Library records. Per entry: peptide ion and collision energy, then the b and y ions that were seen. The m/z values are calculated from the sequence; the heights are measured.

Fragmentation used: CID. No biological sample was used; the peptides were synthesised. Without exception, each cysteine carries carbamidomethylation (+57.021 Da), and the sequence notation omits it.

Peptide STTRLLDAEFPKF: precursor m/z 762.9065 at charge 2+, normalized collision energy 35
mz[294.181]=5 (y(2)) | mz[391.234]=25 (y(3)) |
mz[394.219]=1 (b(7)^2) | mz[446.236]=2 (b(4)) |
mz[538.302]=13 (y(4)) | mz[540.292]=1 (y(9)^2) |
mz[559.320]=2 (b(5)) | mz[616.320]=4 (b(11)^2) |
mz[667.345]=2 (y(5)) | mz[668.867]=2 (y(11)^2) |
mz[672.404]=8 (b(6)) | mz[680.367]=10 (b(12)^2) |
mz[719.390]=1 (y(12)^2) | mz[738.382]=34 (y(6)) |
mz[787.431]=56 (b(7)) | mz[853.409]=4 (y(7)) |
mz[858.468]=6 (b(8)) | mz[966.493]=1 (y(8)) |
mz[987.511]=43 (b(9)) | mz[1079.577]=1 (y(9)) |
mz[1134.579]=100 (b(10))

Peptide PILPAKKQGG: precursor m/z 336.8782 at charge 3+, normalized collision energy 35
mz[133.061]=2 (y(2)) | mz[211.144]=15 (b(2)) |
mz[259.158]=18 (y(5)^2) | mz[261.119]=2 (y(3)) |
mz[324.228]=11 (b(3)) | mz[343.203]=41 (y(7)^2) |
mz[374.758]=2 (b(7)^2) | mz[389.214]=12 (y(4)) |
mz[399.745]=100 (y(8)^2) | mz[421.281]=5 (b(4)) |
mz[438.787]=4 (b(8)^2) | mz[456.287]=49 (y(9)^2) |
mz[492.318]=4 (b(5)) | mz[517.309]=7 (y(5)) |
mz[588.346]=3 (y(6)) | mz[685.399]=9 (y(7))

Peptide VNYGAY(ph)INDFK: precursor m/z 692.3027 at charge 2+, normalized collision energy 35
mz[214.119]=7 (b(2)) | mz[294.181]=6 (y(2)) |
mz[318.671]=2 (y(5)^2) | mz[377.182]=12 (b(3)) |
mz[409.208]=4 (y(3)) | mz[434.203]=4 (b(4)) |
mz[440.186]=2 (y(6)^2) | mz[504.215]=4 (y(8)^2) |
mz[505.241]=7 (b(5)) | mz[523.251]=8 (y(4)) |
mz[585.747]=100 (y(9)^2) | mz[636.335]=22 (y(5)) |
mz[642.768]=38 (y(10)^2) | mz[748.270]=8 (b(6)) |
mz[861.354]=5 (b(7)) | mz[879.365]=32 (y(6)) |
mz[950.402]=22 (y(7)) | mz[975.397]=2 (b(8)) |
mz[1007.423]=65 (y(8)) | mz[1090.424]=10 (b(9)) |
mz[1170.487]=33 (y(9)) | mz[1237.493]=5 (b(10))

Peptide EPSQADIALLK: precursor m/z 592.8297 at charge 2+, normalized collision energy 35
mz[227.103]=6 (b(2)) | mz[260.197]=8 (y(2)) |
mz[314.135]=3 (b(3)) | mz[372.237]=3 (y(7)^2) |
mz[373.281]=11 (y(3)) | mz[436.266]=1 (y(8)^2) |
mz[442.193]=3 (b(4)) | mz[444.318]=39 (y(4)) |
mz[479.782]=9 (y(9)^2) | mz[513.230]=21 (b(5)) |
mz[528.308]=9 (y(10)^2) | mz[557.402]=100 (y(5)) |
mz[628.257]=98 (b(6)) | mz[672.429]=1 (y(6)) |
mz[741.341]=14 (b(7)) | mz[743.466]=3 (y(7)) |
mz[812.378]=29 (b(8)) | mz[925.463]=6 (b(9)) |
mz[958.557]=4 (y(9)) | mz[1038.547]=5 (b(10)) |
mz[1055.609]=16 (y(10))

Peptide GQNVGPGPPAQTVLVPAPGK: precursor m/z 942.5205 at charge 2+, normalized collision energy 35
mz[301.187]=25 (y(3)) | mz[372.224]=3 (y(4)) |
mz[399.199]=3 (b(4)) | mz[456.220]=4 (b(5)) |
mz[469.277]=100 (y(5)) | mz[568.345]=16 (y(6)) |
mz[610.294]=2 (b(7)) | mz[637.877]=4 (y(13)^2) |
mz[666.388]=2 (y(14)^2) | mz[681.429]=10 (y(7)) |
mz[707.347]=1 (b(8)) | mz[714.914]=43 (y(15)^2) |
mz[743.425]=45 (y(16)^2) | mz[780.498]=3 (y(8)) |
mz[792.959]=13 (y(17)^2) | mz[849.981]=12 (y(18)^2) |
mz[875.437]=1 (b(10)) | mz[881.545]=5 (y(9)) |
mz[1003.496]=2 (b(11)) | mz[1009.604]=4 (y(10)) |
mz[1080.641]=1 (y(11)) | mz[1104.543]=1 (b(12)) |
mz[1177.694]=4 (y(12)) | mz[1203.612]=7 (b(13)) |
mz[1274.747]=24 (y(13)) | mz[1316.696]=15 (b(14)) |
mz[1331.768]=4 (y(14)) | mz[1415.764]=100 (b(15)) |
mz[1428.821]=27 (y(15)) | mz[1485.842]=25 (y(16)) |
mz[1512.817]=2 (b(16)) | mz[1583.854]=14 (b(17)) |
mz[1584.911]=11 (y(17))

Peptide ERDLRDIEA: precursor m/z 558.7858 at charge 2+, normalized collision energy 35
mz[219.098]=3 (y(2)) | mz[286.151]=5 (b(2)) |
mz[332.182]=2 (y(3)) | mz[335.685]=5 (b(5)^2) |
mz[358.701]=2 (y(6)^2) | mz[393.199]=51 (b(6)^2) |
mz[401.178]=22 (b(3)) | mz[449.741]=29 (b(7)^2) |
mz[494.265]=38 (y(8)^2) | mz[514.262]=100 (b(4)) |
mz[603.310]=3 (y(5)) | mz[716.394]=24 (y(6)) |
mz[785.390]=3 (b(6)) | mz[831.421]=6 (y(7)) |
mz[898.474]=13 (b(7))

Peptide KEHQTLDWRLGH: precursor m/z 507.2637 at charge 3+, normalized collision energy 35
mz[156.077]=12 (y(1)) | mz[213.098]=4 (y(2)) |
mz[241.645]=3 (y(4)^2) | mz[258.145]=2 (b(2)) |
mz[262.135]=2 (b(4)^2) | mz[312.659]=10 (b(5)^2) |
mz[326.182]=17 (y(3)) | mz[334.685]=100 (y(5)^2) |
mz[369.201]=8 (b(6)^2) | mz[392.198]=10 (y(6)^2) |
mz[395.204]=5 (b(3)) | mz[426.714]=9 (b(7)^2) |
mz[448.741]=7 (y(7)^2) | mz[482.283]=12 (y(4)) |
mz[499.264]=29 (y(8)^2) | mz[519.754]=3 (b(8)^2) |
mz[523.262]=2 (b(4)) | mz[563.294]=8 (y(9)^2) |
mz[597.804]=6 (b(9)^2) | mz[624.310]=6 (b(5)) |
mz[631.823]=25 (y(10)^2) | mz[654.346]=8 (b(10)^2) |
mz[668.363]=13 (y(5)) | mz[682.857]=23 (b(11)^2) |
mz[696.344]=23 (y(11)^2) | mz[737.394]=2 (b(6)) |
mz[783.390]=11 (y(6)) | mz[852.421]=29 (b(7)) |
mz[896.474]=3 (y(7)) | mz[997.521]=2 (y(8))

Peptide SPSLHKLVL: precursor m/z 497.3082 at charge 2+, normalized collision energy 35
mz[185.092]=4 (b(2)) | mz[231.170]=4 (y(2)) |
mz[305.208]=1 (y(5)^2) | mz[325.685]=2 (b(6)^2) |
mz[382.227]=6 (b(7)^2) | mz[385.208]=1 (b(4)) |
mz[405.266]=13 (y(7)^2) | mz[431.761]=100 (b(8)^2) |
mz[453.792]=6 (y(8)^2) | mz[472.349]=4 (y(4)) |
mz[522.267]=3 (b(5)) | mz[609.408]=9 (y(5)) |
mz[650.362]=4 (b(6)) | mz[722.492]=3 (y(6)) |
mz[763.446]=7 (b(7)) | mz[809.524]=4 (y(7)) |
mz[862.515]=6 (b(8))